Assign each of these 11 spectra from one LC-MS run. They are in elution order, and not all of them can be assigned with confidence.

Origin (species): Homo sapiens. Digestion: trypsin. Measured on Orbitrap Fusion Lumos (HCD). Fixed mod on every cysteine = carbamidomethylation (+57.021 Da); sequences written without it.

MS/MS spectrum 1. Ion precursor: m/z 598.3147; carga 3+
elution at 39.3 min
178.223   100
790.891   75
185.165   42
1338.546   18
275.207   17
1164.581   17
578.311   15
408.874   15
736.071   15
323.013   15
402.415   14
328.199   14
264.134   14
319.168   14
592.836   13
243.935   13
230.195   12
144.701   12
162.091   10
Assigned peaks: y2 275.207 | y5 578.311 | y9 1164.581 | y13²⁺ 790.891 | a2 185.165
Top candidate: VISSIEQK[GG]TDTSDKK
Match probability: 0.90
Not ruled out: none close
Molecular formula: C74H129N21O30
Precursor mass error: +0.5 ppm
Residues whose order the peaks leave open: V1-I2, S3-E6, Q7-D10, T11-D13

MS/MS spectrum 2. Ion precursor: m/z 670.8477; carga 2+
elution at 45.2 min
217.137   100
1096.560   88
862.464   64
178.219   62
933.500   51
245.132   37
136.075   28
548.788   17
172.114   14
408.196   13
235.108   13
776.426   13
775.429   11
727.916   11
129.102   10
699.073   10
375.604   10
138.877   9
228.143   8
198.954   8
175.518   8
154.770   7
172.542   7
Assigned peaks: y6 775.429 | y7 862.464 | y8 933.500 | y9 1096.560 | y9²⁺ 548.788 | b2 245.132 | b3 408.196 | y1-H2O 129.102 | a2 217.137 | int YA 235.108 | immonium Y 136.075
Top candidate: MIYASSK[GG]DAIK
Match probability: 0.80
Not ruled out: MIYASSKDAIK[GG], probability 0.05
The site of the modification is ambiguous.

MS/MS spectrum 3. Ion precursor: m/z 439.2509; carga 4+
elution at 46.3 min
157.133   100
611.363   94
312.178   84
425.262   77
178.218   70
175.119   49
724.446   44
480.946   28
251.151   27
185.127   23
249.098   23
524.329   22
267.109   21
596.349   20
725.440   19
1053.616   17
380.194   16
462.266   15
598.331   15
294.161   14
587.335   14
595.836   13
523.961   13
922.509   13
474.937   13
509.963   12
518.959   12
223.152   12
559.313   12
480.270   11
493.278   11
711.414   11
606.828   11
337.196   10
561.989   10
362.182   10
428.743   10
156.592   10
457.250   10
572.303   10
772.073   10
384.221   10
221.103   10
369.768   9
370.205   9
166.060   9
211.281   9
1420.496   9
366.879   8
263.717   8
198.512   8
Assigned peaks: y1 175.119 | y2 312.178 | y2²⁺ 156.592 | y3 425.262 | y4 524.329 | y5 611.363 | y6 724.446 | y8 1053.616 | y9²⁺ 595.836 | y11³⁺ 480.946 | y12³⁺ 523.961 | b2 185.127 | y9-NH3²⁺ 587.335 | b10-H2O²⁺ 606.828 | a2 157.133 | int EH-H2O 249.098 | int HL 251.151 | int EH 267.109 | int LEH-H2O 362.182 | int LEH 380.194 | int LEHL 493.278
Top candidate: ALEHLHSK[GG]LSVIHR
Match probability: 0.99
Not ruled out: none close
Molecular formula: C77H128N26O21
Precursor mass error: -0.1 ppm
Residues whose order the peaks leave open: A1-L2, H4-L5, S7-K8

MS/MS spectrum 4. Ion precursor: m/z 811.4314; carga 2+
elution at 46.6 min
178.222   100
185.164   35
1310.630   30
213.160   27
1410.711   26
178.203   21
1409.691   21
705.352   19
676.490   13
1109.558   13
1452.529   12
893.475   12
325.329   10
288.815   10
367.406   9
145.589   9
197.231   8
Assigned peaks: y6 893.475 | y8 1109.558 | y11 1310.630 | y12 1409.691 | y12²⁺ 705.352 | b2 213.160 | a2 185.164
Top candidate: VIVGGSSEYK[GG]INNK
Match probability: 0.70
Not ruled out: VIVGGSSEYKINNK[GG], probability 0.20
The site of the modification is ambiguous.

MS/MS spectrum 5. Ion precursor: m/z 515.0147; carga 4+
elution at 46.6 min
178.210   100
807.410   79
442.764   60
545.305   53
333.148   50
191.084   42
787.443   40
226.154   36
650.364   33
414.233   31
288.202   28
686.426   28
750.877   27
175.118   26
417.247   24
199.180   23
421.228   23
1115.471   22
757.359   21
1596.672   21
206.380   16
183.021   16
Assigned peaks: y1 175.118 | y2 288.202 | y3 417.247 | y4 545.305 | y5 787.443 | y12²⁺ 807.410 | a2 191.084
Top candidate: MSPKPELTEEQK[GG]QEIR
Match probability: 0.90
Not ruled out: none close
Molecular formula: C86H145N25O31S
Precursor mass error: +1.8 ppm
Residues whose order the peaks leave open: M1-K4, P5-Q11

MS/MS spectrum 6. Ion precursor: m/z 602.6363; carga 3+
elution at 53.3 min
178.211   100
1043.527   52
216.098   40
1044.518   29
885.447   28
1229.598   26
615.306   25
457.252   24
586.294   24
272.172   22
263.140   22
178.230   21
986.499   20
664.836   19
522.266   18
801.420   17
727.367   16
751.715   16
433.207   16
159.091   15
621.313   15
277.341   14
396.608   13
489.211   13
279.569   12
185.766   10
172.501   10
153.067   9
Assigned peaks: y2 272.172 | y4 457.252 | y5 586.294 | y7 885.447 | y8 986.499 | y9 1043.527 | y9²⁺ 522.266 | y10 1229.598 | y10²⁺ 615.306 | y11²⁺ 664.836 | b2 216.098 | int YV 263.140 | immonium W 159.091
Top candidate: TNYVVWGTGK[GG]EGQPR
Match probability: 0.99
Not ruled out: none close
Molecular formula: C79H120N24O25
Precursor mass error: +0.8 ppm
Residues whose order the peaks leave open: T1-N2, Y3-V4, G9-K10, G12-Q13, P14-R15

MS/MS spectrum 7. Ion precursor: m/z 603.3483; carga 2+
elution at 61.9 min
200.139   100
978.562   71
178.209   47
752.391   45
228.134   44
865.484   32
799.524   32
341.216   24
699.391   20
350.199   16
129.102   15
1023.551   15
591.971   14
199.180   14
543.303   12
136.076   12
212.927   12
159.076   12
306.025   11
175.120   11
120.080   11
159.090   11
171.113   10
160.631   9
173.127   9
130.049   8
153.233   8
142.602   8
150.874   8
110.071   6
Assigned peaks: y5 752.391 | y6 865.484 | y7 978.562 | b2 228.134 | b3 341.216 | y1-H2O 129.102 | a2 200.139 | immonium F 120.080
Top candidate: NILIDFTK[GG]K
Match probability: 0.90
Not ruled out: none close
Molecular formula: C55H92N14O16
Precursor mass error: +0.4 ppm
Residues whose order the peaks leave open: N1-I2, D5-K9

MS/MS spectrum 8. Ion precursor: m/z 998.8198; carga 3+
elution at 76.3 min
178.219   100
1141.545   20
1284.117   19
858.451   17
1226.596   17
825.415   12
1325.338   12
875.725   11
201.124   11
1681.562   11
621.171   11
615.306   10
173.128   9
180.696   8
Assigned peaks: y7 858.451 | y10²⁺ 615.306 | y14²⁺ 825.415 | b2 201.124 | a2 173.128
Top candidate: SLDLDGLSK[GG]SSQGSEFLEEPDKLEEK
Match probability: 0.55
Not ruled out: none close

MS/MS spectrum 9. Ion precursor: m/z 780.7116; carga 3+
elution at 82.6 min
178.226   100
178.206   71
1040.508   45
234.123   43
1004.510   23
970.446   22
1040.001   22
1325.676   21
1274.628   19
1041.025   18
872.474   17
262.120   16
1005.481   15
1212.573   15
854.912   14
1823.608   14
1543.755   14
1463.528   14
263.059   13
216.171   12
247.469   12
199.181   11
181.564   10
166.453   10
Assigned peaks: y9 970.446 | y10 1212.573 | y11 1325.676 | y13 1543.755 | y18²⁺ 1040.001 | b2 262.120 | a2 234.123 | y18²⁺ 13C 1040.508
Top candidate: NFATSLYSMIK[GG]GDTSGDYKK
Match probability: 0.85
Not ruled out: none close
Molecular formula: C102H158N26O35S
Precursor mass error: +1.1 ppm
Residues whose order the peaks leave open: N1-F2, A3-Y7, S8-M9, G12-K20

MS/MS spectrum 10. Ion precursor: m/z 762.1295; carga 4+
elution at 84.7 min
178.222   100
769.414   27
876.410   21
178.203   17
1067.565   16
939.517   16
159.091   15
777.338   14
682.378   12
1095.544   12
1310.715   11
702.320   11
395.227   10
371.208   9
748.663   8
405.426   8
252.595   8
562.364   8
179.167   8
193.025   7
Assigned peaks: y3 395.227 | y6 682.378 | y7 769.414 | y9 939.517 | y10 1067.565 | b6 777.338 | b7 876.410 | immonium W 159.091
Top candidate: FKNEEEVFAWNNEVK[GG]QGLSSSIFTK
Match probability: 0.90
Not ruled out: none close
Molecular formula: C137H205N35O44
Precursor mass error: +0.3 ppm
Residues whose order the peaks leave open: F1-E6, F8-K15, G17-L18, S20-I22, F23-K25

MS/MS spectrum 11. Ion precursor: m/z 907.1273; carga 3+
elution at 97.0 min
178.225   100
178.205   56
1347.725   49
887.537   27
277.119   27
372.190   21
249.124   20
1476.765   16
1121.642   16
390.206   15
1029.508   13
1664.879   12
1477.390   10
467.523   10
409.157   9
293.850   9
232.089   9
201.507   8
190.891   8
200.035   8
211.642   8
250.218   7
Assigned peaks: y8 887.537 | y10 1121.642 | y12 1347.725 | y13 1476.765 | b2 277.119 | b3 390.206 | b3-H2O 372.190 | a2 249.124
Top candidate: EFIYYADVK[GG]EPESFPFVILGNK
Match probability: 0.90
Not ruled out: none close
Molecular formula: C130H187N27O37
Precursor mass error: +0.7 ppm
Residues whose order the peaks leave open: E1-F2, Y4-K9, P11-E12, S13-F14, P15-K22